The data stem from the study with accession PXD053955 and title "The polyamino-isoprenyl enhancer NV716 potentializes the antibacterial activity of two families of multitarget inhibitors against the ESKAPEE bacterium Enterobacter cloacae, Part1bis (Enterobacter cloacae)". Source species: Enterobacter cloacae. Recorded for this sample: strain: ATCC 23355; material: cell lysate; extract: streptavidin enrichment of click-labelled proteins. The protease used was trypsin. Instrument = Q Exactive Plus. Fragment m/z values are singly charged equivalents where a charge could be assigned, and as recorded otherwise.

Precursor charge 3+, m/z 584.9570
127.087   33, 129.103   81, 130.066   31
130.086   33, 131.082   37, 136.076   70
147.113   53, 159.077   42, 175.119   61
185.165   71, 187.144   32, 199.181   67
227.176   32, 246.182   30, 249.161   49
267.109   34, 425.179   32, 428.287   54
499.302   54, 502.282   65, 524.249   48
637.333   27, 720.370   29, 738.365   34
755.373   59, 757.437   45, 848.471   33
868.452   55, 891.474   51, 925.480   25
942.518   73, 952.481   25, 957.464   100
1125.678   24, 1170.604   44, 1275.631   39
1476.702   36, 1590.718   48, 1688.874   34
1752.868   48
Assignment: SAEHVLTM[Oxidation]LNEHEVK (prob. 99%)
Mods: oxidation on M8 | Calculated monoisotopic mass: 1751.8512 Da | Mass error: -1.2 ppm | Matched intensity: 31% | Bonds covered: 8 of 14 | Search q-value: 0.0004 | Observed mass: 1751.849 Da
Peak labels: [(129.103, "y1-H2O"), (130.086, "y1-NH3"), (131.082, "a2"), (147.113, "y1"), (159.077, "b2"), (246.182, "y2"), (425.179, "b4"), (524.249, "b5"), (637.333, "b6"), (720.370, "b7-H2O"), (755.373, "y6"), (868.452, "y7"), (1752.868, "precursor")]